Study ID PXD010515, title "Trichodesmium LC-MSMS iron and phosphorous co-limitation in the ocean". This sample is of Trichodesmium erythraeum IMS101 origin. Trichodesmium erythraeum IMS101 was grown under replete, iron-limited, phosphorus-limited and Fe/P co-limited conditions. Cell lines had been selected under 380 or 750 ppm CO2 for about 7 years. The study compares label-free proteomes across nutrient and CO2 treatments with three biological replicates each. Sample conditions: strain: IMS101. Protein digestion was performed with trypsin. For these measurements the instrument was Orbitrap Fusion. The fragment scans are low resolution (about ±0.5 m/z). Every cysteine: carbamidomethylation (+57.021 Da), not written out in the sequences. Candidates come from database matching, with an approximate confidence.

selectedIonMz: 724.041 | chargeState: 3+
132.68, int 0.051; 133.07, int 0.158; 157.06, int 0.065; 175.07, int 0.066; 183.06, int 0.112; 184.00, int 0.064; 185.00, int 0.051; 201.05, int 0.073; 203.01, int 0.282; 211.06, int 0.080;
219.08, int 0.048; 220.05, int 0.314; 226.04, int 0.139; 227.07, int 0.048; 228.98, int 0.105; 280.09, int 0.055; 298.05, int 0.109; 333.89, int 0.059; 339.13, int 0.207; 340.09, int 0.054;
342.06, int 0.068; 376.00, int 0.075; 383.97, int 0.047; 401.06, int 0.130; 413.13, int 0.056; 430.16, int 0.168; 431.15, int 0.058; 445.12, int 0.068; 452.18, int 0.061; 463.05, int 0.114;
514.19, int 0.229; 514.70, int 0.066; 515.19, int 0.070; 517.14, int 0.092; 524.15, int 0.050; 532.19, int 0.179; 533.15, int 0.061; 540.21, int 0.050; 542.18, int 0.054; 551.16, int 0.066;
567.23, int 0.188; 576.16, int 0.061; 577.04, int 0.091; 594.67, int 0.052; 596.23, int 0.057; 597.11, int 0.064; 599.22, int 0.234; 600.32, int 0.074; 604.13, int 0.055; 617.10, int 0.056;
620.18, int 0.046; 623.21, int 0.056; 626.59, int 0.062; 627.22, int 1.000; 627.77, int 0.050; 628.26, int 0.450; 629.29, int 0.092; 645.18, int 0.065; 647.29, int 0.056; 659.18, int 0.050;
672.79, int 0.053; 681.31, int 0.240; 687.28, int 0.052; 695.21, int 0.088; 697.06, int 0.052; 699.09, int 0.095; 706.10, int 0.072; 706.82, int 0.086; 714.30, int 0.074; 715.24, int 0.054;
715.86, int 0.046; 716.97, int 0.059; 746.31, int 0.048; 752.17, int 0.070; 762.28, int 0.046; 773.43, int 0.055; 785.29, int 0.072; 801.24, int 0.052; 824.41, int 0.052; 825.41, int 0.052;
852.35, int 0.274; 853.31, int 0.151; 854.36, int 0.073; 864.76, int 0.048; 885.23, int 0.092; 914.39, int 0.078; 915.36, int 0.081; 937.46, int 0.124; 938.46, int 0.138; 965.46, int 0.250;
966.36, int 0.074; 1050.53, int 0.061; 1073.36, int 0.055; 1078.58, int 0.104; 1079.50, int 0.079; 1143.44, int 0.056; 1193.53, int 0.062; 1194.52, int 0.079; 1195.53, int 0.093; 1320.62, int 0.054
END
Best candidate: REDLIPQILDM[+15.9949]AEISPISN (near certain, 99%)
Mods: oxidation on M11 | Formula: C93H156N24O33S | Calculated monoisotopic mass: 2169.0987 Da | Intensity explained: 37% | Bond coverage: 12 of 18 | Protein match: Methylenetetrahydrofolate reductase (Tery_4692, Q10VR8) | Organism: Trichodesmium erythraeum | Observed mass: 2169.101 Da | Order not fixed by the main ion series: R1-D3, P6-Q7, M11-A12, E13-I14, P16-I17
Marked peaks: 133.07 is y1 | 201.05 is b3^2 | 203.01 is y2-NH3 | 220.05 is y2 | 401.06 is b3 | 413.13 is y4-NH3 | 430.16 is y4 | 431.15 is y4 isotope | 514.19 is b4 | 517.14 is y5 | 627.22 is b5 | 706.82 is b12^2 | 852.35 is b7 | 853.31 is b7 isotope | 937.46 is a8 | 965.46 is b8 | 966.36 is b8 isotope | 1078.58 is b9 | 1079.50 is b9 isotope | 1193.53 is b10